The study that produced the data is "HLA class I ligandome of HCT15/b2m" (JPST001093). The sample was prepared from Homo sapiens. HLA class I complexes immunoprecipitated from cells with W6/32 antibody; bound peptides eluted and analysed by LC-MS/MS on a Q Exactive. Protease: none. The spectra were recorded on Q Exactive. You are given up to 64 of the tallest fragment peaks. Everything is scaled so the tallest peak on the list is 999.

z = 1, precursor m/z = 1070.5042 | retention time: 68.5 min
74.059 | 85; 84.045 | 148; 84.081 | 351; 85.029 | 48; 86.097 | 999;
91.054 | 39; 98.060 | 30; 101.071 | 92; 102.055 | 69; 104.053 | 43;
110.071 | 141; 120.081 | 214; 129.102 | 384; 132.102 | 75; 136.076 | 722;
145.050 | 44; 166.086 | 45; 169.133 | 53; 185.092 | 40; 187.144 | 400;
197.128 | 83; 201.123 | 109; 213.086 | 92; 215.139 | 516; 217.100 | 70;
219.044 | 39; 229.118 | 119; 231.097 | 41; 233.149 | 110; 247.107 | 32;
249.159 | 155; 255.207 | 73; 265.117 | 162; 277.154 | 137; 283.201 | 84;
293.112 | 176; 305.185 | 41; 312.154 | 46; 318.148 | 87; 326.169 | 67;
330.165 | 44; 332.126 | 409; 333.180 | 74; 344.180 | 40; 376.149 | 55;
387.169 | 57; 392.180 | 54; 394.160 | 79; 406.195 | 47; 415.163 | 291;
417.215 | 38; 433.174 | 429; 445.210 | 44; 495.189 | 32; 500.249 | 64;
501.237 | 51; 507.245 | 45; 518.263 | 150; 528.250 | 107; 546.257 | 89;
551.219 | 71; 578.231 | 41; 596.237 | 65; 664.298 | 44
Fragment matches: y1 +L = 132.102; y2 +T = 233.149; b2 +TL = 215.139; b3 +C = 318.148; b4 +D = 433.174; b5 +L = 546.257; y3-H2O = 344.180; y4-H2O = 507.245; b4-H2O = 415.163; b5-H2O = 528.250; a1 = 74.059; a2 = 187.144; a5 = 518.263; int. DL-CO = 201.123; int. ET-H2O = 213.086; int. LC = 217.100; int. CD = 219.044; int. DL = 229.118; int. ET = 231.097; int. LY-CO = 249.159; int. YE-CO = 265.117; int. LY = 277.154; int. YE = 293.112; int. LCD = 332.126; int. YET-H2O = 376.149; int. DLY = 392.180; int. YET = 394.160; int. LYE = 406.195; int. LCDL = 445.210; int. CDLY = 495.189; imm E-H2O = 84.045; imm L/I = 86.097; imm E = 102.055; imm Y = 136.076
Match: TLCDLYETL
Confidence: 99%
Chemical formula: C47H75N9O17S
Precursor error: -3.0 ppm
Bond coverage: 6 of 8
Neutral mass: 1069.497 Da